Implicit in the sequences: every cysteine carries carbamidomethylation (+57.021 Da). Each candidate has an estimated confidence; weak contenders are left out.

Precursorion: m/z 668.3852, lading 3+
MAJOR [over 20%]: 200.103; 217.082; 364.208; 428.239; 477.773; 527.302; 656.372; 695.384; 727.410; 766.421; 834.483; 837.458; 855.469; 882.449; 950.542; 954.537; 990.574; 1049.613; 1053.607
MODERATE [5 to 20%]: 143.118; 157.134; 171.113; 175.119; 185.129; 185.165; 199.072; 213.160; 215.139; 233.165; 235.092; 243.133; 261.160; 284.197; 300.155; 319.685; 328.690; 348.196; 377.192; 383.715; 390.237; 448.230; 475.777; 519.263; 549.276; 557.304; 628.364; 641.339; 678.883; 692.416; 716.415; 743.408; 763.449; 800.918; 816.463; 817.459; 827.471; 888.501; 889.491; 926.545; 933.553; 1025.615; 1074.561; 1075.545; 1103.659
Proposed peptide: RAELSVAQVVLAAPAHATAK
P(correct): 99%
Also possible: none
Molecular formula: C88H151N27O26
Monoisotopic mass: 2002.1324 Da
Precursor error: +0.7 ppm
Bond coverage: 11 of 19
Measured neutral mass: 2002.134 Da
Peak labels: 143.118 = int. VA-CO; 157.134 = int. LA-CO; 171.113 = int. VA; 185.129 = int. LA; 185.165 = int. VL-CO; 200.103 = int. AQ; 213.160 = int. VL; 215.139 = int. EL-CO; 243.133 = int. EL; 284.197 = int. VLA; 319.685 = b6-H2O²⁺; 328.690 = b6²⁺; 348.196 = y7²⁺; 364.208 = b7²⁺; 377.192 = int. APAH; 383.715 = y8²⁺; 390.237 = y4; 428.239 = b8²⁺; 475.777 = y10²⁺; 477.773 = b9²⁺; 549.276 = int. PAHATA; 557.304 = b5; 656.372 = b6; 695.384 = y7; 727.410 = b7; 766.421 = y8; 827.471 = a8; 837.458 = y9; 855.469 = b8; 888.501 = y18²⁺; 926.545 = a9; 950.542 = y10; 954.537 = b9; 1025.615 = a10; 1049.613 = y11; 1053.607 = b10

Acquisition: Taxon: Myxococcus xanthus DK 1622. The sample: strain: DK1622 derivative. Proteolysis: trypsin. Note that the instrument was Q Exactive.